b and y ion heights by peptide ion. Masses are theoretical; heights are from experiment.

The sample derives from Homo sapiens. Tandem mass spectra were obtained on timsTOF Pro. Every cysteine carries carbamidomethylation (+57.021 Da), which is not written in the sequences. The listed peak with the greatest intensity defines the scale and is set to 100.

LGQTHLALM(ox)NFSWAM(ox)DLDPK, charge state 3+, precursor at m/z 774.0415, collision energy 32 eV
mz = 244.166; RelativeIntensity = 49.7; assignment = y2+
mz = 299.171; RelativeIntensity = 41.4; assignment = b3+
mz = 359.193; RelativeIntensity = 84.1; assignment = y3+
mz = 400.219; RelativeIntensity = 15.9; assignment = b4+
mz = 417.745; RelativeIntensity = 46.2; assignment = b8++
mz = 472.277; RelativeIntensity = 19.3; assignment = y4+
mz = 491.263; RelativeIntensity = 60.0; assignment = b9++
mz = 496.231; RelativeIntensity = 64.8; assignment = y8++
mz = 537.278; RelativeIntensity = 35.9; assignment = b5+
mz = 539.747; RelativeIntensity = 33.1; assignment = y9++
mz = 548.284; RelativeIntensity = 61.4; assignment = b10++
mz = 587.304; RelativeIntensity = 58.6; assignment = y5+
mz = 613.282; RelativeIntensity = 58.6; assignment = y10++
mz = 621.819; RelativeIntensity = 56.5; assignment = b11++
mz = 650.362; RelativeIntensity = 10.3; assignment = b6+
mz = 665.335; RelativeIntensity = 84.1; assignment = b12++
mz = 670.303; RelativeIntensity = 37.9; assignment = y11++
mz = 721.399; RelativeIntensity = 100.0; assignment = b7+
mz = 734.339; RelativeIntensity = 69.7; assignment = y6+
mz = 758.374; RelativeIntensity = 49.0; assignment = b13++
mz = 800.363; RelativeIntensity = 10.3; assignment = y13++
mz = 805.376; RelativeIntensity = 55.2; assignment = y7+
mz = 834.483; RelativeIntensity = 42.1; assignment = b8+
mz = 867.411; RelativeIntensity = 29.7; assignment = b15++
mz = 981.466; RelativeIntensity = 38.6; assignment = b17++
mz = 981.519; RelativeIntensity = 16.6; assignment = b9+
mz = 991.455; RelativeIntensity = 39.3; assignment = y8+
mz = 1038.979; RelativeIntensity = 52.4; assignment = b18++
mz = 1075.506; RelativeIntensity = 30.3; assignment = y18++
mz = 1078.487; RelativeIntensity = 31.7; assignment = y9+
mz = 1087.506; RelativeIntensity = 7.6; assignment = b19++
mz = 1095.562; RelativeIntensity = 47.6; assignment = b10+
mz = 1225.556; RelativeIntensity = 28.3; assignment = y10+
mz = 1242.630; RelativeIntensity = 6.9; assignment = b11+
mz = 1329.662; RelativeIntensity = 6.9; assignment = b12+
mz = 1339.599; RelativeIntensity = 32.4; assignment = y11+

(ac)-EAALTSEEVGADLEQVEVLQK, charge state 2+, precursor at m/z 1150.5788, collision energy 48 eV
mz = 243.098; RelativeIntensity = 37.0; assignment = b2+
mz = 275.171; RelativeIntensity = 39.3; assignment = y2+
mz = 314.135; RelativeIntensity = 100.0; assignment = b3+
mz = 388.255; RelativeIntensity = 35.5; assignment = y3+
mz = 427.219; RelativeIntensity = 44.4; assignment = b4+
mz = 487.324; RelativeIntensity = 15.6; assignment = y4+
mz = 528.266; RelativeIntensity = 51.1; assignment = b5+
mz = 616.366; RelativeIntensity = 41.5; assignment = y5+
mz = 715.435; RelativeIntensity = 7.4; assignment = y6+
mz = 744.341; RelativeIntensity = 43.0; assignment = b7+
mz = 843.493; RelativeIntensity = 19.3; assignment = y7+
mz = 873.384; RelativeIntensity = 34.8; assignment = b8+
mz = 972.452; RelativeIntensity = 21.5; assignment = b9+
mz = 972.536; RelativeIntensity = 17.0; assignment = y8+
mz = 1029.474; RelativeIntensity = 39.3; assignment = b10+
mz = 1085.620; RelativeIntensity = 39.3; assignment = y9+
mz = 1200.647; RelativeIntensity = 16.3; assignment = y10+
mz = 1271.684; RelativeIntensity = 31.1; assignment = y11+
mz = 1328.706; RelativeIntensity = 8.1; assignment = y12+
mz = 1427.774; RelativeIntensity = 37.8; assignment = y13+

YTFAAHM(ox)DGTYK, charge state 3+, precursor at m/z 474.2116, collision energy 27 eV
mz = 310.176; RelativeIntensity = 57.9; assignment = y2+
mz = 434.187; RelativeIntensity = 92.1; assignment = y7++
mz = 468.245; RelativeIntensity = 59.8; assignment = y4+
mz = 469.705; RelativeIntensity = 60.8; assignment = y8++
mz = 483.224; RelativeIntensity = 20.6; assignment = b4+
mz = 505.224; RelativeIntensity = 100.0; assignment = y9++
mz = 554.261; RelativeIntensity = 26.5; assignment = b5+
mz = 578.758; RelativeIntensity = 57.9; assignment = y10++
mz = 583.272; RelativeIntensity = 57.9; assignment = y5+
mz = 629.282; RelativeIntensity = 76.5; assignment = y11++
mz = 730.308; RelativeIntensity = 70.6; assignment = y6+
mz = 867.367; RelativeIntensity = 63.7; assignment = y7+
mz = 938.404; RelativeIntensity = 44.1; assignment = y8+

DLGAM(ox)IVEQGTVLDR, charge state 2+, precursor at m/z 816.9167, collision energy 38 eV
mz = 286.140; RelativeIntensity = 94.7; assignment = b3+
mz = 403.230; RelativeIntensity = 30.5; assignment = y3+
mz = 502.298; RelativeIntensity = 34.7; assignment = y4+
mz = 504.212; RelativeIntensity = 100.0; assignment = b5+
mz = 603.346; RelativeIntensity = 54.7; assignment = y5+
mz = 617.296; RelativeIntensity = 56.8; assignment = b6+
mz = 660.367; RelativeIntensity = 73.7; assignment = y6+
mz = 716.365; RelativeIntensity = 47.4; assignment = b7+
mz = 788.426; RelativeIntensity = 51.6; assignment = y7+
mz = 917.469; RelativeIntensity = 28.4; assignment = y8+
mz = 973.466; RelativeIntensity = 45.3; assignment = b9+
mz = 1016.537; RelativeIntensity = 53.7; assignment = y9+
mz = 1129.621; RelativeIntensity = 26.3; assignment = y10+
mz = 1131.535; RelativeIntensity = 42.1; assignment = b11+
mz = 1276.657; RelativeIntensity = 25.3; assignment = y11+
mz = 1458.714; RelativeIntensity = 10.5; assignment = b14+

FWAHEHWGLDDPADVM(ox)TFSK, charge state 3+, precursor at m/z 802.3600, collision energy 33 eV
mz = 234.145; RelativeIntensity = 35.9; assignment = y2+
mz = 334.155; RelativeIntensity = 35.9; assignment = b2+
mz = 381.213; RelativeIntensity = 44.9; assignment = y3+
mz = 405.192; RelativeIntensity = 31.4; assignment = b3+
mz = 482.261; RelativeIntensity = 28.2; assignment = y4+
mz = 497.720; RelativeIntensity = 44.9; assignment = b7++
mz = 506.244; RelativeIntensity = 76.9; assignment = y9++
mz = 526.230; RelativeIntensity = 100.0; assignment = b8++
mz = 542.251; RelativeIntensity = 60.3; assignment = b4+
mz = 563.758; RelativeIntensity = 19.9; assignment = y10++
mz = 582.772; RelativeIntensity = 41.0; assignment = b9++
mz = 621.271; RelativeIntensity = 45.5; assignment = y11++
mz = 629.296; RelativeIntensity = 34.6; assignment = y5+
mz = 640.286; RelativeIntensity = 37.8; assignment = b10++
mz = 671.294; RelativeIntensity = 25.0; assignment = b5+
mz = 677.813; RelativeIntensity = 41.7; assignment = y12++
mz = 697.799; RelativeIntensity = 54.5; assignment = b11++
mz = 728.365; RelativeIntensity = 25.0; assignment = y6+
mz = 746.326; RelativeIntensity = 49.4; assignment = b12++
mz = 781.844; RelativeIntensity = 35.9; assignment = b13++
mz = 799.364; RelativeIntensity = 65.4; assignment = y14++
mz = 808.353; RelativeIntensity = 6.4; assignment = b6+
mz = 839.358; RelativeIntensity = 51.3; assignment = b14++
mz = 843.392; RelativeIntensity = 20.5; assignment = y7+
mz = 888.892; RelativeIntensity = 64.7; assignment = b15++
mz = 914.429; RelativeIntensity = 41.7; assignment = y8+
mz = 932.415; RelativeIntensity = 41.7; assignment = y16++
mz = 994.432; RelativeIntensity = 28.2; assignment = b7+
mz = 1000.944; RelativeIntensity = 43.6; assignment = y17++
mz = 1011.482; RelativeIntensity = 37.8; assignment = y9+
mz = 1036.463; RelativeIntensity = 35.3; assignment = y18++
mz = 1051.453; RelativeIntensity = 35.3; assignment = b8+
mz = 1126.509; RelativeIntensity = 46.1; assignment = y10+
mz = 1129.502; RelativeIntensity = 14.7; assignment = y19++
mz = 1241.535; RelativeIntensity = 26.3; assignment = y11+
mz = 1354.620; RelativeIntensity = 47.4; assignment = y12+
mz = 1394.591; RelativeIntensity = 46.8; assignment = b11+
mz = 1411.641; RelativeIntensity = 30.1; assignment = y13+

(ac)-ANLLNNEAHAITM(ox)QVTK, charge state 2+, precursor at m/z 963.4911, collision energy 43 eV
mz = 228.098; RelativeIntensity = 52.7; assignment = b2+
mz = 248.160; RelativeIntensity = 51.8; assignment = y2+
mz = 341.182; RelativeIntensity = 100.0; assignment = b3+
mz = 347.229; RelativeIntensity = 59.8; assignment = y3+
mz = 454.266; RelativeIntensity = 64.3; assignment = b4+
mz = 475.287; RelativeIntensity = 39.3; assignment = y4+
mz = 568.309; RelativeIntensity = 64.3; assignment = b5+
mz = 622.323; RelativeIntensity = 32.2; assignment = y5+
mz = 682.352; RelativeIntensity = 53.6; assignment = b6+
mz = 723.371; RelativeIntensity = 50.9; assignment = y6+
mz = 811.394; RelativeIntensity = 52.7; assignment = b7+
mz = 836.455; RelativeIntensity = 53.6; assignment = y7+
mz = 882.432; RelativeIntensity = 37.5; assignment = b8+
mz = 907.492; RelativeIntensity = 42.8; assignment = y8+
mz = 1019.490; RelativeIntensity = 18.8; assignment = b9+
mz = 1044.551; RelativeIntensity = 30.3; assignment = y9+
mz = 1090.528; RelativeIntensity = 20.5; assignment = b10+
mz = 1115.588; RelativeIntensity = 50.0; assignment = y10+
mz = 1203.612; RelativeIntensity = 11.6; assignment = b11+
mz = 1451.695; RelativeIntensity = 56.2; assignment = b13+

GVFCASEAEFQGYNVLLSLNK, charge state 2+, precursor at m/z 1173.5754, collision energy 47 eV
mz = 261.156; RelativeIntensity = 49.4; assignment = y2+
mz = 461.272; RelativeIntensity = 100.0; assignment = y4+
mz = 464.196; RelativeIntensity = 32.6; assignment = b4+
mz = 535.233; RelativeIntensity = 34.8; assignment = b5+
mz = 574.356; RelativeIntensity = 49.4; assignment = y5+
mz = 687.440; RelativeIntensity = 48.3; assignment = y6+
mz = 751.308; RelativeIntensity = 68.6; assignment = b7+
mz = 786.508; RelativeIntensity = 30.3; assignment = y7+
mz = 822.345; RelativeIntensity = 41.6; assignment = b8+
mz = 900.551; RelativeIntensity = 42.7; assignment = y8+
mz = 951.388; RelativeIntensity = 49.4; assignment = b9+
mz = 1098.456; RelativeIntensity = 24.7; assignment = b10+
mz = 1120.636; RelativeIntensity = 12.4; assignment = y10+
mz = 1226.515; RelativeIntensity = 29.2; assignment = b11+
mz = 1248.695; RelativeIntensity = 28.1; assignment = y11+
mz = 1395.763; RelativeIntensity = 37.1; assignment = y12+